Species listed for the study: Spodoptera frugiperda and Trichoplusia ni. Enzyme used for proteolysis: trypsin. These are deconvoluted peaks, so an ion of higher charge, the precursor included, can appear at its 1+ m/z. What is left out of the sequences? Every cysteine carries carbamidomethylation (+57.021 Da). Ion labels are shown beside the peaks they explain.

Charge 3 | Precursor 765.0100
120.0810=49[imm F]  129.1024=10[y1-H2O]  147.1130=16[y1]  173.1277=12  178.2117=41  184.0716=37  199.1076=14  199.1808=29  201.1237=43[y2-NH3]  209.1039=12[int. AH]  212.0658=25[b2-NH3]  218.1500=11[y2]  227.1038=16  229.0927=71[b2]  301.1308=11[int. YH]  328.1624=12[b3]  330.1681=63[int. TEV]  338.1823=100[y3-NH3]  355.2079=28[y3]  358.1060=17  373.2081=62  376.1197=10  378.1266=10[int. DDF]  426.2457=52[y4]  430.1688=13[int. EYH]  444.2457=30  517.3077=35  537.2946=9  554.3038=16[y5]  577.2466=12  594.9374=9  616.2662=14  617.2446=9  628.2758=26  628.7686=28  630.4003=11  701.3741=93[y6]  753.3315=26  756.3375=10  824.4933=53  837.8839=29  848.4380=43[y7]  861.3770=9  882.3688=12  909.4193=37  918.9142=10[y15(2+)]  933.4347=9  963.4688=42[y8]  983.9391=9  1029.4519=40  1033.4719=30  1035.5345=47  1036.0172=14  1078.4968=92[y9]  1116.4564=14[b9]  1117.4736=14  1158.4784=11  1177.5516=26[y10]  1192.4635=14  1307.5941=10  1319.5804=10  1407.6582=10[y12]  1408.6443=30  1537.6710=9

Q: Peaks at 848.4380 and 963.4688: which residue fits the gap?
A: Gap 115.0308: aspartate (D), residue mass 115.0269.

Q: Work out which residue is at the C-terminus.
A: Lysine, written K.

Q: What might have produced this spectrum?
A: NNVEYHETEVDDFFQAHAK [99%]

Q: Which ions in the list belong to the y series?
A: y1, y2, y3, y4, y5, y6, y7, y8, y9, y10, y12 and y15.

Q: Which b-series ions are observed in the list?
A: b2, b3 and b9.